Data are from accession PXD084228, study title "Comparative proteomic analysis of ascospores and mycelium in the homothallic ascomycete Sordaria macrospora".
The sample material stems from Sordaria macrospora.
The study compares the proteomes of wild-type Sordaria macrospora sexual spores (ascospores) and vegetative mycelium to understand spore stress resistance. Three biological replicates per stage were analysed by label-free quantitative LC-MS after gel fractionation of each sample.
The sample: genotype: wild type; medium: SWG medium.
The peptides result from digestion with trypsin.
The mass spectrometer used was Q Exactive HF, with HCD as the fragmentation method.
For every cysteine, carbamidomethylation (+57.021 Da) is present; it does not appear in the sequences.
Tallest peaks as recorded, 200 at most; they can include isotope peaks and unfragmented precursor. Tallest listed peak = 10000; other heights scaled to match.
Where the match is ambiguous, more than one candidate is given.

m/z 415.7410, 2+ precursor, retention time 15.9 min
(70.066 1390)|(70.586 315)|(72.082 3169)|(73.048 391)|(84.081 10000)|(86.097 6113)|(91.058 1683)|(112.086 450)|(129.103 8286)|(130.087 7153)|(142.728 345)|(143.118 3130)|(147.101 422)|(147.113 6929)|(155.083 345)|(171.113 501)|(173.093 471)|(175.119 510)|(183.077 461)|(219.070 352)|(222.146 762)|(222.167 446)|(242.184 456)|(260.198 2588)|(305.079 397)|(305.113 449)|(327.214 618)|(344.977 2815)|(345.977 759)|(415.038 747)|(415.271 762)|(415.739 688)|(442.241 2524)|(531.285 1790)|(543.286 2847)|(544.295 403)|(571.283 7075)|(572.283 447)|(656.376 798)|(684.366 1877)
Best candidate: GIRDELK - confident, 98%
Modified residues: none
Explained intensity: 77%
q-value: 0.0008
From protein: GST N-terminal domain-containing protein (SMACR_00542, A0A8S9A122)
Organism: Sordaria macrospora
Order taken from the database: G1-I2
Assigned peaks:
84.081,K-NH3 immonium
86.097,L/I immonium
112.086,R-NH3 immonium
129.103,y1-H2O
130.087,y1-NH3
143.118,a2
147.113,y1
171.113,b2
242.184,y2-H2O
260.198,y2
327.214,b3
415.739,precursor++
442.241,b4
543.286,a5
544.295,a5 iso1
571.283,b5
572.283,b5 iso1
656.376,a6
684.366,b6